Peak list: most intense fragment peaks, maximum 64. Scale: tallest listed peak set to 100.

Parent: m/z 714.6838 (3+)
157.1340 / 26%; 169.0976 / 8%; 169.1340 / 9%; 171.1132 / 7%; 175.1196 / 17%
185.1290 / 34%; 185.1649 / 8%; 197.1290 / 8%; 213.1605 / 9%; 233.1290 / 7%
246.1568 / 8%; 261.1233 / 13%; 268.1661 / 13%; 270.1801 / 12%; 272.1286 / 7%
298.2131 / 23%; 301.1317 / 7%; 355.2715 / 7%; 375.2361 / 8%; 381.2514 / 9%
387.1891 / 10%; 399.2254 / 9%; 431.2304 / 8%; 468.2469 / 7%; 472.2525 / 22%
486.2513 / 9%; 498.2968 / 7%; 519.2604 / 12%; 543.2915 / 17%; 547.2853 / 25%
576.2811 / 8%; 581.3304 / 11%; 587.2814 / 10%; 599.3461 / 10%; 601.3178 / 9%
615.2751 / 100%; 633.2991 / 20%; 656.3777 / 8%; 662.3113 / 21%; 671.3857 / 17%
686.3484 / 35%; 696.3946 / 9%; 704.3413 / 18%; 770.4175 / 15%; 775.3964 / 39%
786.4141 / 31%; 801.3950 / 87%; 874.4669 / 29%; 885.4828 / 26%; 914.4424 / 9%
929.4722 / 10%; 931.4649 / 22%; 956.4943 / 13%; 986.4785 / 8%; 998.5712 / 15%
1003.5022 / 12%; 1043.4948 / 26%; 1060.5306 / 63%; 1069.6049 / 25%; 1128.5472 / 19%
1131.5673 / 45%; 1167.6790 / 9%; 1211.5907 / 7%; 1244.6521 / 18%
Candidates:
1. GLGGAINSFNPAGGGAPAGGPGMSK (highly likely)
Modified residues: none
Elemental formula: C91H144N28O30S
Precursor error: -1.3 ppm
Bond coverage: 9 of 24
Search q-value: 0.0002
Protein match: Modulator of FtsH protease HflK (hflK1, A0ABY3Z932)
Residues: 281-305
Residues the ladder does not order: G1-L2, G3-N10, P11-A12, G14-A16, P21-K25
Identified fragments:
m/z 801.3950: y9
m/z 1043.4948: y13
m/z 931.4649: b10
m/z 633.2991: y7
m/z 704.3413: y8
m/z 519.2604: y5
m/z 914.4424: b10-NH3
m/z 576.2811: y6
m/z 986.4785: y12
m/z 171.1132: b2
m/z 1211.5907: y15

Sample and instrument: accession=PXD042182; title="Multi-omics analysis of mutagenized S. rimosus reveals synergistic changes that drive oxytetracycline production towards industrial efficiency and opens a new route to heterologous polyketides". Species sampled: Streptomyces rimosus subsp. rimosus. Sample conditions: material: cells. The protein sample was treated with trypsin for digestion. Spectra were acquired on Q Exactive HF. The peak lists were processed by MaxQuant, which moves fragments of known charge to their 1+ m/z.